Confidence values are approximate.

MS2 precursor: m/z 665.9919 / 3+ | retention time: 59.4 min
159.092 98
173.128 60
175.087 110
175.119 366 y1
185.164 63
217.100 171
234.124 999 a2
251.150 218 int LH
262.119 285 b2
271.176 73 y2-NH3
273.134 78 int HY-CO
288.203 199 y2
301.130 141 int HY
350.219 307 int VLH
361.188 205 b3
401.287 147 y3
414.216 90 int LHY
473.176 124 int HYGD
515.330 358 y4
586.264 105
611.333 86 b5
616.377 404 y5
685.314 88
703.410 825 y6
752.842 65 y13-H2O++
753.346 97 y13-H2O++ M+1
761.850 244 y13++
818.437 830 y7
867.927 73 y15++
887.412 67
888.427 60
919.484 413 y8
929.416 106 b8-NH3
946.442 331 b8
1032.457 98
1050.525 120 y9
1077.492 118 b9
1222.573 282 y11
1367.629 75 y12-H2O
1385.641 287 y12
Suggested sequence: NFVLHYGDMTDSTNLIR
ID confidence: 99%
Alternatives: none close
PTMs: none | Elemental formula: C87H134N24O28S | Calculated mass: 1994.9520 Da | Mass error: +0.9 ppm | Backbone bonds with an ion: 14 of 16 | Protein: GDP-mannose 4,6-dehydratase (gmd, A0A1H4MB17) | Residues: 56-72 | Order not shown by the fragments: N1-F2, G7-D8

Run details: This one is from Maribacter sp. MAR_2009_72. Sample conditions: strain: MAR_2009_72 (DSM 29384); material: cells; medium: HaHa_100V with 0.3 g/L casamino acids; treatment: galactose; dose: 2 g/L; time: harvest at OD600 0.25. The proteins underwent trypsin digestion. Fragment spectra were generated by HCD and measured on Q Exactive HF.